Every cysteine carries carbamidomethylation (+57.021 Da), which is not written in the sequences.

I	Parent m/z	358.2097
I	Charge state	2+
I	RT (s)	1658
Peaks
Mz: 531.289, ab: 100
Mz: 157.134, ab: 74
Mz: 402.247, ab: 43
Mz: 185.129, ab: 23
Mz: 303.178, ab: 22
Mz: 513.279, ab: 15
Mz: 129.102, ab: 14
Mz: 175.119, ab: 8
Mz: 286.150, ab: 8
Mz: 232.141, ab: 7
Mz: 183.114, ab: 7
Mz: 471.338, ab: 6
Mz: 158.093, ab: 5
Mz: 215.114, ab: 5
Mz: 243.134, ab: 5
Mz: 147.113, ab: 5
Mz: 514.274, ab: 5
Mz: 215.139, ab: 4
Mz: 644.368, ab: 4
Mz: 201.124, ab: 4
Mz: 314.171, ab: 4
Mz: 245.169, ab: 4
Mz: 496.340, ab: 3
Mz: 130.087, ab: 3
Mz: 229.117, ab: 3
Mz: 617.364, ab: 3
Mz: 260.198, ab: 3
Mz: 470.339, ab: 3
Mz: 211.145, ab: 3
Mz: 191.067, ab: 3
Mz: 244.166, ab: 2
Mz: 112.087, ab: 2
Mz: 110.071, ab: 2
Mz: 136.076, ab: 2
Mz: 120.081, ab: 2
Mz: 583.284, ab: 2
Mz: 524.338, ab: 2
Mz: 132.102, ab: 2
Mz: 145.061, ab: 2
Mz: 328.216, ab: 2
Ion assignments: 531.289 [y5], 157.134 [a2], 402.247 [y4], 185.129 [b2], 303.178 [y3], 513.279 [y5-H2O], 175.119 [y1], 286.150 [y3-NH3], 232.141 [y2], 158.093 [y1-NH3], 215.114 [y2-NH3], 243.134 [internal LE], 215.139 [internal LE-CO], 644.368 [y6], 201.124 [internal EV-CO], 314.171 [b3], 229.117 [internal EV], 112.087 [Imm-R-NH3]
Sequences that fit:
* ALEVAGR (very high)
Formula: C30H54N10O10 | Precursor error: +3.4 ppm | Matched intensity: 81% | Cleavages seen: 6 of 6 | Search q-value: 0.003 | Measured neutral mass: 714.405 Da

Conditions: The origin of the sample is Danio rerio. Sample conditions: material: gut; genotype: wild type. enzyme=trypsin. Instrument: Orbitrap Exploris 480 (fragmentation by HCD).